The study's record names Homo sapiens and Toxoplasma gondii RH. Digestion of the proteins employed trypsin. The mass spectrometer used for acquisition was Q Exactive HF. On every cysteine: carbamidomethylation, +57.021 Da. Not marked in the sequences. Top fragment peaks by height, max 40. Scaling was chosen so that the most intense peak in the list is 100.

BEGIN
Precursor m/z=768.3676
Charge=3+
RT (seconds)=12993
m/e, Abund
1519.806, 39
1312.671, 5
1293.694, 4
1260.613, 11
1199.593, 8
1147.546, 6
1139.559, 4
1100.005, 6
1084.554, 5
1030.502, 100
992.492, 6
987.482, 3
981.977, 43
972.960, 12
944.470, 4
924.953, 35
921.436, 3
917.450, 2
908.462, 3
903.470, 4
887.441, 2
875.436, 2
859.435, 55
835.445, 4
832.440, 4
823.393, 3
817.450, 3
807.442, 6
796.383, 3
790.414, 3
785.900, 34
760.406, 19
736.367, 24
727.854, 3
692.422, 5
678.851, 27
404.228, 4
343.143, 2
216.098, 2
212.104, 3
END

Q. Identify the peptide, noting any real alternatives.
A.
1. NEPNMFVDTVFSDDRYVVR (firm)

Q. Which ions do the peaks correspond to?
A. 1030.502 is y17²⁺, 859.435 is y14²⁺, 981.977 is y16²⁺, 924.953 is y15²⁺, 785.900 is y13²⁺, 678.851 is y11²⁺, 736.367 is y12²⁺, 992.492 is y8-NH3, 807.442 is y6, 692.422 is y5, 1139.559 is y9-NH3, 404.228 is y6²⁺, 727.854 is y12-NH3²⁺, 212.104 is int PN, 343.143 is int PNM, 216.098 is a2